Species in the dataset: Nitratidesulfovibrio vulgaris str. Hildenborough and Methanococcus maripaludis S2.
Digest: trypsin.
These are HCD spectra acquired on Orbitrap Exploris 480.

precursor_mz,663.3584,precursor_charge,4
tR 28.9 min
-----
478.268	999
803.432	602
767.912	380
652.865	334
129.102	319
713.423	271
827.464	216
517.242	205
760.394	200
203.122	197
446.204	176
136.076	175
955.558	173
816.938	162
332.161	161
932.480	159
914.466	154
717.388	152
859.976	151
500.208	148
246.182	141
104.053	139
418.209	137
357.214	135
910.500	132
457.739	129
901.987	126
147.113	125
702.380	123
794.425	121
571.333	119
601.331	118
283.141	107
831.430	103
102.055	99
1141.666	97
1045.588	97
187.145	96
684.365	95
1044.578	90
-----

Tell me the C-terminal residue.
Lysine, K.

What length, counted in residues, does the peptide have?
23 residues.

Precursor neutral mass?
Using (m/z − 1.00728) × 4, the mass is 2649.404 Da.

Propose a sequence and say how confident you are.
MVKELTETLATEYSVKNPQIEVK (high, 99%)

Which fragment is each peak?
147.113 y1, 246.182 y2, 713.423 y6, 357.214 y6++, 827.464 y7, 955.558 y8, 1141.666 y10, 571.333 y10++, 652.865 y11++, 717.388 y12++, 767.912 y13++, 803.432 y14++, 859.976 y15++, 910.500 y16++, 702.380 b6, 831.430 b7, 932.480 b8, 129.102 y1-H2O, 794.425 y14-H2O++, 901.987 y16-NH3++, 914.466 b8-H2O, 457.739 b8-H2O++, 203.122 a2, 478.268 int(YSVK), 102.055 imm E, 104.053 imm M, 136.076 imm Y

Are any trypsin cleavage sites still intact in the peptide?
2 missed: after K3 and K16.

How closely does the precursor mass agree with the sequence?
The mass error is +4.1 ppm, as the calculated m/z is 663.3557.